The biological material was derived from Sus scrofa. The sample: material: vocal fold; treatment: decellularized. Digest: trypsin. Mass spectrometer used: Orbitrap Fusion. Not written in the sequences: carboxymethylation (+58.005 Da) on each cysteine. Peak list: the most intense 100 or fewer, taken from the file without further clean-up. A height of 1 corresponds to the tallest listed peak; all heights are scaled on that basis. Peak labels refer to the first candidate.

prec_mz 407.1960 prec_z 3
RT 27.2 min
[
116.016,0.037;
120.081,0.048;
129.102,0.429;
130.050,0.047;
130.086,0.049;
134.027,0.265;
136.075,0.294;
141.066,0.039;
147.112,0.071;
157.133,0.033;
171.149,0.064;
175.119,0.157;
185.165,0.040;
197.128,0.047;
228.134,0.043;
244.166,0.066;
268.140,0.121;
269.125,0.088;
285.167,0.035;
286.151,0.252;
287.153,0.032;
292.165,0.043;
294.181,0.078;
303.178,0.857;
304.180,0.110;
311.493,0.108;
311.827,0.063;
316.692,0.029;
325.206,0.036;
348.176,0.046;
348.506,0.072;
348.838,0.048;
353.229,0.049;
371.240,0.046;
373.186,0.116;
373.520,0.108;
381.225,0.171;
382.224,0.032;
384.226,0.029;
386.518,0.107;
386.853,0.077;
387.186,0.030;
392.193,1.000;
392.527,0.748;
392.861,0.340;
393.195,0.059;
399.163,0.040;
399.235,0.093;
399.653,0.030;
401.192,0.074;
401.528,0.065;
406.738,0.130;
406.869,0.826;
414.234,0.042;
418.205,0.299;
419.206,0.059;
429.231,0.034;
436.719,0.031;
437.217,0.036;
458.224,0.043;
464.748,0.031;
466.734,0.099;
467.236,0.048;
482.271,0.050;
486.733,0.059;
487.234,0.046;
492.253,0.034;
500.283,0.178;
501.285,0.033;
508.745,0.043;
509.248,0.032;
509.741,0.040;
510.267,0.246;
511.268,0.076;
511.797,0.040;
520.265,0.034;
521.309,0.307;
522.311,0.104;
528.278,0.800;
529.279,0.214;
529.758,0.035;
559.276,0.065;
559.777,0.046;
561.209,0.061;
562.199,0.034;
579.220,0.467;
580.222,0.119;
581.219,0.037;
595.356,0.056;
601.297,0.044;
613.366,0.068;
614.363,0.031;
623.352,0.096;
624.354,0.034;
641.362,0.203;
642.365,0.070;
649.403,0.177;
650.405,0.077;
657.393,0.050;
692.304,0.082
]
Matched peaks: 175.119 = y1, 268.140 = b2-H2O, 269.125 = b2-NH3, 285.167 = y2-H2O, 286.151 = b2, 287.153 = b2 isotope, 303.178 = y2, 304.180 = y2 isotope, 371.240 = a3, 381.225 = b3-H2O, 382.224 = b3-H2O isotope, 399.235 = b3, 401.192 = parent-H2O+++, 401.528 = parent-H2O+++ isotope, 418.205 = y3, 419.206 = y3 isotope, 500.283 = a4, 501.285 = a4 isotope, 510.267 = b4-H2O, 511.268 = b4-H2O isotope, 528.278 = b4, 529.279 = b4 isotope, 561.209 = y4-H2O, 562.199 = y4-NH3, 579.220 = y4, 580.222 = y4 isotope, 613.366 = a5, 623.352 = b5-H2O, 624.354 = b5-H2O isotope, 641.362 = b5, 642.365 = b5 isotope, 692.304 = y5
Suggested sequence: ERLELCDQR
How sure: 0.99
Mods: only the fixed ones | Calculated monoisotopic mass: 1218.5663 Da | Precursor mass error: -0.1 ppm | Bond coverage: 7 of 8 | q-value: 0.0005 | Stretches of unproven order: E1-R2